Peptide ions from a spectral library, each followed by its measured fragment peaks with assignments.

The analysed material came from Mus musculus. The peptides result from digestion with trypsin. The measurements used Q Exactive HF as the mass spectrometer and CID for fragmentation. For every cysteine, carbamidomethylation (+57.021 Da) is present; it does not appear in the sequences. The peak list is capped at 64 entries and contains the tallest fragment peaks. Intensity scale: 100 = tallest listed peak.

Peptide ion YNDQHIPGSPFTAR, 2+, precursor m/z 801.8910
393.143 1 b3
559.284 4
591.324 1 y5
606.319 2
630.257 2
633.240 1
658.255 10 b5
709.326 1
729.389 2
736.386 1
743.349 4 a6
754.319 2 b6-NH3
757.335 1
771.341 23 b6
786.408 3
792.874 3 parent-H2O 2+
816.405 1
832.434 36 y8
843.430 6
868.401 1 b7
945.515 4 y9
990.507 2
1081.556 1
1082.571 3 y10
1082.597 1
1156.423 1
1258.579 1
1325.665 3 y12
1450.670 2
1584.742 8
1600.912 2
1602.766 100 parent
ID confidence: 0.99